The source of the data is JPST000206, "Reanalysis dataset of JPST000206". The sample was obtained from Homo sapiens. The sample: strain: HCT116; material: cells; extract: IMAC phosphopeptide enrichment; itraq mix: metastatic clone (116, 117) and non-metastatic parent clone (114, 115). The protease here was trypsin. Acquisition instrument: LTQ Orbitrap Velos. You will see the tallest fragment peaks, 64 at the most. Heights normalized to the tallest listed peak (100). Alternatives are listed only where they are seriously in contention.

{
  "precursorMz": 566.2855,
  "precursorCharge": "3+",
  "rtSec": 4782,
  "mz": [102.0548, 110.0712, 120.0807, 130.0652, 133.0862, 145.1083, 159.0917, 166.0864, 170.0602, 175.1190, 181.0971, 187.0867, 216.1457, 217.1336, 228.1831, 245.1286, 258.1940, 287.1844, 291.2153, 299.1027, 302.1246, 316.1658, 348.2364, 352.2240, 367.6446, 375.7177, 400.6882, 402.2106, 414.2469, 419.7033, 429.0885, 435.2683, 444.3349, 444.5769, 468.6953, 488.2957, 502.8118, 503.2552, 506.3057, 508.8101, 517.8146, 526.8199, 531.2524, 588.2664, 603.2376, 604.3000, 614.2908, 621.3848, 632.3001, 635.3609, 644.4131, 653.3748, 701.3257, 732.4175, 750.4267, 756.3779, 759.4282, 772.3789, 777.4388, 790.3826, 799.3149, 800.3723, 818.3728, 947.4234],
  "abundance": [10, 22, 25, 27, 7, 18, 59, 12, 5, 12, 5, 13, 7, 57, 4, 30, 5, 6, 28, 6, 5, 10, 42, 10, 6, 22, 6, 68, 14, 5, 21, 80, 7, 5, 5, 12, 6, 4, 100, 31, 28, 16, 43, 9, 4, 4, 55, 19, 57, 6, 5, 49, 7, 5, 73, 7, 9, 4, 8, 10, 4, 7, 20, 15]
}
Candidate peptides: {"[iTRAQ4plex]-AADETWEPFASGK[iTRAQ4plex]": "near certain, 99%"}
PTMs: an iTRAQ 4-plex tag on the N-terminus and an iTRAQ 4-plex tag on K13 | Calculated monoisotopic mass: 1695.8348 Da | Precursor error: -0.1 ppm | Cleavages seen: 12 of 12 | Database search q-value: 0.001
Fragment assignments: 291.2153 y1, 348.2364 y2, 435.2683 y3, 506.3057 y4, 653.3748 y5, 750.4267 y6, 375.7177 y6^2, 216.1457 b1, 287.1844 b2, 402.2106 b3, 531.2524 b4, 632.3001 b5, 818.3728 b6, 947.4234 b7, 488.2957 y4-H2O, 635.3609 y5-H2O, 732.4175 y6-H2O, 614.2908 b5-H2O, 800.3723 b6-H2O, 503.2552 a4, 604.3000 a5, 790.3826 a6, 217.1336 int. PF-CO, 245.1286 int. PF, 316.1658 int. PFA, 102.0548 imm E, 120.0807 imm F, 159.0917 imm W, 145.1083 whole tag